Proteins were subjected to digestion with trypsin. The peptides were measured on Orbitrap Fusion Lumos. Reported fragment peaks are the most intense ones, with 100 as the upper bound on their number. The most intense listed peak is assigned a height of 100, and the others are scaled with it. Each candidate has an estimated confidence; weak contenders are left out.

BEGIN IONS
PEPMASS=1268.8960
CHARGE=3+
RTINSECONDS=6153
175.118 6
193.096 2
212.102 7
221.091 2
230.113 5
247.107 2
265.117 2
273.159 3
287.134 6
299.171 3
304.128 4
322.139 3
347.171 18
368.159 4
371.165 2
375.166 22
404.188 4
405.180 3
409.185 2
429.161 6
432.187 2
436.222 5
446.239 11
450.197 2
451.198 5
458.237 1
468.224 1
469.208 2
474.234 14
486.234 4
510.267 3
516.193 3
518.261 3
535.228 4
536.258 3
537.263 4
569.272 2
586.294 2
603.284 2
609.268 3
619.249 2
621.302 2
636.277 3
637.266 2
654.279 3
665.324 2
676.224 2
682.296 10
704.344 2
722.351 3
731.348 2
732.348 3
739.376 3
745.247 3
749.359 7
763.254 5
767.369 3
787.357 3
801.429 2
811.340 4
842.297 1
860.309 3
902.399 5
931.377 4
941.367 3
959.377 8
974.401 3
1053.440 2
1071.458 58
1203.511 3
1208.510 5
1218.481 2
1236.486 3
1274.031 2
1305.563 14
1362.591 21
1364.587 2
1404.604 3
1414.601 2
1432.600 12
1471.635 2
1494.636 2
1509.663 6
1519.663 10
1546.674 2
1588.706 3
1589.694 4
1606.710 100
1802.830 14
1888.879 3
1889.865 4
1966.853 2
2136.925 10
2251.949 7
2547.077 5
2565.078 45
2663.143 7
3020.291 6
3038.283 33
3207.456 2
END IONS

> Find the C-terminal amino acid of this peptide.
That is arginine (R).

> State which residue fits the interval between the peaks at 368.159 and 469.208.
The gap is 101.049, which matches threonine (T), residue mass 101.048.

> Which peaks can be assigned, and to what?
y(14)+ (1606.710) | y(9)+ (1071.458) | y(23)+ (2565.078) | y(28)+ (3038.283) | PGGY internal (375.166) | y(12)+ (1362.591) | y(3)+ (347.171) | y(11)+ (1305.563) | PGGYV internal (474.234) | y(16)+ (1802.830) | y(6)+ (682.296) | y(19)+ (2136.925) | y(28)++ (1519.663) | y(20)+ (2251.949) | b(7)-H2O+ (749.359) | PGG internal (212.102) | PTDD internal (429.161) | TQG internal (287.134) | y(13)+ (1509.663) | y(1)+ (175.118) | y(28)-H2O+ (3020.291) | TQ internal (230.113) | b(4)-H2O+ (451.198) | y(23)-H2O+ (2547.077) | y(10)+ (1208.510) | y(7)+ (811.340) | y(4)+ (404.188) | y(17)+ (1889.865) | b(3)+ (368.159) | y(14)-NH3+ (1589.694) | GYT-H2O internal (304.128) | y(5)+ (535.228) | PTDDS internal (516.193) | a(7)+ (739.376) | QGL internal (299.171) | y(8)+ (974.401) | GYT internal (322.139) | b(6)+ (654.279) | b(7)+ (767.369) | y(14)-H2O+ (1588.706) | PFGPH internal (536.258) | b(6)-H2O+ (636.277) | YT internal (265.117) | b(4)+ (469.208) | y(9)-H2O+ (1053.440) | b(6)-NH3+ (637.266) | YT-H2O internal (247.107) | GY internal (221.091) | PTDDSC[Carbamidomethyl] internal (676.224) | y(23)-H2O++ (1274.031) | GYTQ internal (450.197) | GY-CO internal (193.096)

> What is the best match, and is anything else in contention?
FGYTQGLPGGYVPTDDSC[Carbamidomethyl]SPVPFGPHPYEFMGGDR
Assignment confidence: firm
Also possible: n/a

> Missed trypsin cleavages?
Zero missed sites.

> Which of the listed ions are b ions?
b3, b4, b6 and b7.

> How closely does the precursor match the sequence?
The deviation from the calculated m/z of 1268.8960 is 0.0 ppm.

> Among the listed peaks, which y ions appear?
y1, y3, y4, y5, y6, y7, y8, y9, y10, y11, y12, y13, y14, y16, y17, y19, y20, y23 and y28.